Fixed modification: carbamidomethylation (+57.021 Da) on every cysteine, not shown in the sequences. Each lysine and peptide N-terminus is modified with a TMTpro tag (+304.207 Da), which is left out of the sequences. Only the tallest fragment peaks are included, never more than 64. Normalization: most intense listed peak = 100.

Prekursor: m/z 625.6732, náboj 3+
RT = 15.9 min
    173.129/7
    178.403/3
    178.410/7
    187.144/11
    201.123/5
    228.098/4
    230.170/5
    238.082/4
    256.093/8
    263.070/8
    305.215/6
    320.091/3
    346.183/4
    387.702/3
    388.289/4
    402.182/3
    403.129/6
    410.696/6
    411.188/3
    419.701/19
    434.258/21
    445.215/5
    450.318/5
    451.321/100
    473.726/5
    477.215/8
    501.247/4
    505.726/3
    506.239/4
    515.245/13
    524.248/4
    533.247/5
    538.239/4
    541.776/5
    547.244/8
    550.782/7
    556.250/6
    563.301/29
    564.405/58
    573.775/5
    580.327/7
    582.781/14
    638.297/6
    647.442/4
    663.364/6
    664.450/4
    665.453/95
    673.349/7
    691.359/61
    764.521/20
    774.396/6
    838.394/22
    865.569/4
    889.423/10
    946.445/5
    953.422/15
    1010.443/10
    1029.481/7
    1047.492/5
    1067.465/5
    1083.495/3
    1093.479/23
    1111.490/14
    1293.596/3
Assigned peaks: y1 (451.32), y2 (564.41), y3 (665.45), y4 (764.52), y5 (865.57), b1 (434.26), b2 (563.30), b3 (691.36), b4 (838.39), b5 (953.42), b6 (1010.44), b7 (1111.49), y3-H2O (647.44), b3-H2O (673.35), b4-CH4SO (774.40), b5-CH4SO (889.42), b6-CH4SO (946.45), b7-CH4SO (1047.49), b7-H2O (1093.48), b9-H2O (1293.60), a3 (663.36), a7 (1083.50), int(TV-CO) (173.13), int(TV) (201.12), int(M[Oxidation]D) (263.07), int(M[Oxidation]DG) (320.09), whole tag (305.22)
Assignment: EEQM[Oxidation]DGTVTLK - high
Monoisotopic mass: 1873.9952 Da; Share of listed intensity explained: 71%; Bonds covered: 10 of 10; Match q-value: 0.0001; Protein: DNA damage-binding protein 1 (DDB1, Q16531); Taxon: Homo sapiens; Measured neutral mass: 1873.998 Da; Stretches of unproven order: none

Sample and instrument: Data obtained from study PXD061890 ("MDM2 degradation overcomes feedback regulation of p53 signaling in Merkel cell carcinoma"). Organism of origin: Homo sapiens. Protease: trypsin. Fragmentation was carried out by HCD, with Orbitrap Fusion Lumos as the instrument.